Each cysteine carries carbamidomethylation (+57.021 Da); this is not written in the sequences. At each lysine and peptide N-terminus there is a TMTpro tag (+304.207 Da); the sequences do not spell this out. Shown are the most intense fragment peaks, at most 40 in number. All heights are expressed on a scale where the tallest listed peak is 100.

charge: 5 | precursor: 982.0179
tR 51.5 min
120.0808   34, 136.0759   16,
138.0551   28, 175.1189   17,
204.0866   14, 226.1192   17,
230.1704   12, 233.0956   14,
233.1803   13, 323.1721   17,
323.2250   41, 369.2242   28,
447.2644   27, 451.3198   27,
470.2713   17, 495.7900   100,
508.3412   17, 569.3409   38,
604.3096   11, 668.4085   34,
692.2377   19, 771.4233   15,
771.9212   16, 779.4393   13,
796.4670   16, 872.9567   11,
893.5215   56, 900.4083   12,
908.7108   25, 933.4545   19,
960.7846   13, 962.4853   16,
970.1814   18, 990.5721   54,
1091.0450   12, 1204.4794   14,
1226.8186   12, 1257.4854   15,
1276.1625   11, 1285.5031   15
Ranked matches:
* CVSTNM(ox)CIPASFHCDEESDCPDRSDEFGCMPPQVVTPPR via the M+1 peak 0.35
* CVSTNMCIP(ox)ASFHCDEESDCPDRSDEFGCMPPQVVTPPR via the M+1 peak 0.05
* CVSTNMCIPASFHCDEESDCP(ox)DRSDEFGCMPPQVVTPPR via the M+1 peak 0.05
* CVSTN(deam)MCIPASFHCDEESDCPDRSDEFGCM(ox)PPQVVTPPR 0.05
Precursor neutral mass: 4905.053 Da (M+1 peak)
Assigned peaks under the best match: 495.79 -> y9²⁺; 893.52 -> y8; 990.57 -> y9; 569.34 -> y5; 668.41 -> y6; 120.08 -> imm F; 369.22 -> y3; 447.26 -> y8²⁺; 323.17 -> internal PPQ; 175.12 -> y1; 470.27 -> y4; 226.12 -> internal PQ; 796.47 -> y7; 779.44 -> y7-NH3; 900.41 -> y16-NH3²⁺

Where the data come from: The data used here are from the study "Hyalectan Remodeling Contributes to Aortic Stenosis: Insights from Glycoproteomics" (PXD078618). The sample was obtained from Homo sapiens. Digestion was done with trypsin. Fragment spectra were generated by HCD and measured on Orbitrap Ascend.